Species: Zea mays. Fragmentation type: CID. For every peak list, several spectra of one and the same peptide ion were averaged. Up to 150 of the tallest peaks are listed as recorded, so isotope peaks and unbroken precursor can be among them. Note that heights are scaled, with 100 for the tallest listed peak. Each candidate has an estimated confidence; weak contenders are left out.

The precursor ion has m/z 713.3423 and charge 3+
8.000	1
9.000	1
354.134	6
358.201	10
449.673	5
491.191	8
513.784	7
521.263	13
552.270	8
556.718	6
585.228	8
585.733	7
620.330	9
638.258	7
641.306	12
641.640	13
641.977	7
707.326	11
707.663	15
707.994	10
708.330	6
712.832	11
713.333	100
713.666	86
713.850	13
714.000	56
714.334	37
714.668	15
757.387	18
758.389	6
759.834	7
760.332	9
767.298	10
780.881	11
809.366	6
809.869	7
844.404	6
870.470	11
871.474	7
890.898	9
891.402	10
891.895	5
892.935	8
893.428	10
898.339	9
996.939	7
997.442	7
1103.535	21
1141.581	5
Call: TDHHFEMVDGVIHVYPNK
Confidence: almost certain, 99%
Alternative assignments: none in contention
Calculated mass: 2137.0051 Da
Bonds covered: 14 of 17
Order not shown by the fragments: T1-D2, P16-K18
What each peak is: 713.333 parent^3+, 713.666 parent^3+ 13C, 714.000 parent^3+ 13C2, 714.334 parent^3+ 13C3, 757.387 y6, 707.663 parent-17^3+, 641.640 y16^3+ 13C, 521.263 y4, 641.306 y16^3+, 707.326 parent-18^3+, 870.470 y7, 893.428 y15^2+ 13C, 358.201 y3, 707.994 parent-17^3+ 13C, 891.402 b15^2+ 13C, 767.298 b6, 898.339 b7, 760.332 b13^2+ 13C, 890.898 b15^2+, 620.330 y5, 491.191 b4, 585.228 b10^2+, 892.935 y15^2+, 641.977 y16^3+ 13C2, 759.834 b13^2+, 638.258 b5, 809.869 b14^2+ 13C, 585.733 b10^2+ 13C, 871.474 y7 13C, 513.784 y9^2+, 809.366 b14^2+, 708.330 parent-17^3+ 13C2, 556.718 b9^2+, 354.134 b3, 758.389 y6 13C, 891.895 b15^2+ 13C2, 449.673 b7^2+, 1141.581 y10